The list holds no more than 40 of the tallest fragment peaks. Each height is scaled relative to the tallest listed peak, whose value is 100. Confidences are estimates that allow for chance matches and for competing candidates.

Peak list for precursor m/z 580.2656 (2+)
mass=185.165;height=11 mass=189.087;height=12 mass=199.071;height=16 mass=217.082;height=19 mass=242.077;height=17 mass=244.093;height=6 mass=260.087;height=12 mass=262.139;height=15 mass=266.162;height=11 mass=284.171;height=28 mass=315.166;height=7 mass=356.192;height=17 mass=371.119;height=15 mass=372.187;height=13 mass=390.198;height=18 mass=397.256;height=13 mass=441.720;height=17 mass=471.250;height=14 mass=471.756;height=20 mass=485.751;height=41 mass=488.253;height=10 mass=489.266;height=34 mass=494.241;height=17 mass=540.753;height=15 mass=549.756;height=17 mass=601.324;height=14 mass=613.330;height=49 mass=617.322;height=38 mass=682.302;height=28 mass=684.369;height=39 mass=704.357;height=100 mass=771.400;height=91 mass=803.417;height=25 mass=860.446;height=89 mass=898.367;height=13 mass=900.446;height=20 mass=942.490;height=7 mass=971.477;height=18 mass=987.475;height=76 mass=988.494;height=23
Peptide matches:
1. (carb)-ESESASELHK (confidence 0.99)
Mods: carbamylation on the N-terminus
Theoretical neutral mass: 1158.5153 Da
Source protein: Chromodomain-helicase-DNA-binding protein 1-like (CHD1L, Q86WJ1)
Position in protein: 243-252
Residues the ladder does not order: S6-E7, H9-K10
Annotation:
mass=185.165;height=11 [?] mass=189.087;height=12 [?] mass=199.071;height=16 [?] mass=217.082;height=19 [?] mass=242.077;height=17 [b2-H2O+] mass=244.093;height=6 [?] mass=260.087;height=12 [b2+] mass=262.139;height=15 [?] mass=266.162;height=11 [y2-H2O+] mass=284.171;height=28 [y2+] mass=315.166;height=7 [?] mass=356.192;height=17 [?] mass=371.119;height=15 [b3-H2O+] mass=372.187;height=13 [?] mass=390.198;height=18 [?] mass=397.256;height=13 [y3+] mass=441.720;height=17 [y8-H2O++] mass=471.250;height=14 [?] mass=471.756;height=20 [?] mass=485.751;height=41 [?] mass=488.253;height=10 [?] mass=489.266;height=34 [?] mass=494.241;height=17 [y9++] mass=540.753;height=15 [?] mass=549.756;height=17 [?] mass=601.324;height=14 [?] mass=613.330;height=49 [y5+] mass=617.322;height=38 [?] mass=682.302;height=28 [?] mass=684.369;height=39 [y6+] mass=704.357;height=100 [?] mass=771.400;height=91 [y7+] mass=803.417;height=25 [?] mass=860.446;height=89 [?] mass=898.367;height=13 [?] mass=900.446;height=20 [y8+] mass=942.490;height=7 [?] mass=971.477;height=18 [?] mass=987.475;height=76 [y9+] mass=988.494;height=23 [?]

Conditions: Species of origin: Homo sapiens. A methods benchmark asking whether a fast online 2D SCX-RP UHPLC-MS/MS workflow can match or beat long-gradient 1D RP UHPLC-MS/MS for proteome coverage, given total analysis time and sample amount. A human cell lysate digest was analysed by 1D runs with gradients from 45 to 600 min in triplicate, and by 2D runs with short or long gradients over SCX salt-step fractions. Sample conditions: run type: fraction series; material: cell lysate tryptic digest; method: 2D SCX-RP UHPLC-MS/MS, long gradients; fraction: SCX 10 mM salt step. Digestion: trypsin. The technique used to fragment the peptides was HCD.